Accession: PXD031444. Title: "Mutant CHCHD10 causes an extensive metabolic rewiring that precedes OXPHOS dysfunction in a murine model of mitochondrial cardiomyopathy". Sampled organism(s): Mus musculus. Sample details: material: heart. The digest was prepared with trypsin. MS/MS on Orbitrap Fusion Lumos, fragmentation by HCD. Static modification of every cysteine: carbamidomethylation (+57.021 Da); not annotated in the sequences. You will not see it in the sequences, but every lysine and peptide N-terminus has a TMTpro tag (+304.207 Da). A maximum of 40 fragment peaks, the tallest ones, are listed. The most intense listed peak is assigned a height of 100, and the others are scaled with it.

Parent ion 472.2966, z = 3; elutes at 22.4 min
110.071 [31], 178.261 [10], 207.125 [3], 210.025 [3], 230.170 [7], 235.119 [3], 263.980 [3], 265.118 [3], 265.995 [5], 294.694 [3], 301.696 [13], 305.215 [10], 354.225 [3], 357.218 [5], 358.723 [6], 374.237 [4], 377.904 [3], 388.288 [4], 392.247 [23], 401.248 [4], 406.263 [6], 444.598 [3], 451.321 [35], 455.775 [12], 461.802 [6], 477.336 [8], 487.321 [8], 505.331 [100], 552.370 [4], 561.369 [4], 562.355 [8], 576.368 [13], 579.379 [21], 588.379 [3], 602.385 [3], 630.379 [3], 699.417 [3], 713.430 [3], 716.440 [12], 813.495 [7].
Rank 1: SLPPHQK, 99%
Modified residues: only the fixed ones
Calculated mass: 1413.8589 Da
Error: +6.4 ppm
Matched intensity: 73%
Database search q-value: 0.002
Protein match: Dihydrolipoyllysine-residue acetyltransferase component of pyruvate dehydrogenase complex, mitochondrial (Dlat, Q8BMF4)
Position in protein: 86-92
Precursor neutral mass: 1413.868 Da
Specificity: one end was not made by the enzyme
Order not fixed by the main ion series: none
Peak assignments: {"imm(H)": 110.071, "int PH-CO": 207.125, "int PH": 235.119, "cleaved tag": 305.215, "y3++": 358.723, "b1+": 392.247, "y1+": 451.321, "y5++": 455.775, "a2+": 477.336, "b2-H2O+": 487.321, "b2+": 505.331, "y2-H2O+": 561.369, "y2-NH3+": 562.355, "y2+": 579.379, "b3+": 602.385, "y3-NH3+": 699.417, "y3+": 716.440, "y4+": 813.495}